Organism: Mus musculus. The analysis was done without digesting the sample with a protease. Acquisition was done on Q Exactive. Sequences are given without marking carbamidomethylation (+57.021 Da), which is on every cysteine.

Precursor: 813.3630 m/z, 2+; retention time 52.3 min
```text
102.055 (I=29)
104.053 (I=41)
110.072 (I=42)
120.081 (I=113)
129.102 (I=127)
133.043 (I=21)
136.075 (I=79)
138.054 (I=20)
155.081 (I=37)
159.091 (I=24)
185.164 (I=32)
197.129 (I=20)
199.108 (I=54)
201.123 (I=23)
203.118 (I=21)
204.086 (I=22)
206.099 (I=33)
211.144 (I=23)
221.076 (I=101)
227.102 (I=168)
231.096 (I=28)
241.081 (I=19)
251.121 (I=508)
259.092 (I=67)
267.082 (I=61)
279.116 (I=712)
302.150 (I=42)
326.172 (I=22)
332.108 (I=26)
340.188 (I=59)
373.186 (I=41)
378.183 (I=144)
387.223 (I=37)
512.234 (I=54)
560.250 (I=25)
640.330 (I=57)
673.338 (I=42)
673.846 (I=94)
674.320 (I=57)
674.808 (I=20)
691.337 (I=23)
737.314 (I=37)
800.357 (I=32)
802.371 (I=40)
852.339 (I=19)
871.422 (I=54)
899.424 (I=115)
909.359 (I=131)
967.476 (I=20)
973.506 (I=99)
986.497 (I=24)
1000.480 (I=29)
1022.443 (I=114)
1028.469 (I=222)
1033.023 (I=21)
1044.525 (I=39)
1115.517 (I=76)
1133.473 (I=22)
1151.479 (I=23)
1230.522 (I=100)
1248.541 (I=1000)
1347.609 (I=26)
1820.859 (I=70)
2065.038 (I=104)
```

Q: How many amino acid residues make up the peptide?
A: 14 amino acid residues.

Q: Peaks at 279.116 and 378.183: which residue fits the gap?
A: The distance between the peaks is 99.067, which fits the residue mass of valine (V), 99.068.

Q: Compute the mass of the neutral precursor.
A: 1624.711 Da. Working: subtract the proton mass 1.00728 from the m/z, then multiply by 2.

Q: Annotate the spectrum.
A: y2 +SD at 221.076; y6 at 737.314; y7 +D at 852.339; y8 +G at 909.359; y9 +I at 1022.443; y10 +E at 1151.479; y11 +P at 1248.541; y12 +V at 1347.609; b2 +MF at 279.116; b3 +V at 378.183; y3-H2O at 332.108; y10-H2O at 1133.473; y11-H2O at 1230.522; b9-NH3 at 1000.480; a2 at 251.121; VP internal at 197.129; PE-CO internal at 199.108; PE internal at 227.102; VPE internal at 326.172; PEI internal at 340.188; PEIGD internal at 512.234; PEIGDK internal at 640.330; imm(E) at 102.055; imm(M) at 104.053; imm(F) at 120.081; imm(C(cam)) at 133.043

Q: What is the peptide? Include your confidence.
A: MFVPEIGDKCVESD (99%)

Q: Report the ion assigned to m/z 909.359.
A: The peak at m/z 909.359 is assigned to y8, which represents the last 8 residues (GDKCVESD), charge 1+.

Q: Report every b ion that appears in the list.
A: b2 and b3.

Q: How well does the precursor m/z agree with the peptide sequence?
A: Calculated m/z 813.3629 implies an error of +0.1 ppm.

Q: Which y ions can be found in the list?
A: y2, y6, y7, y8, y9, y10, y11 and y12.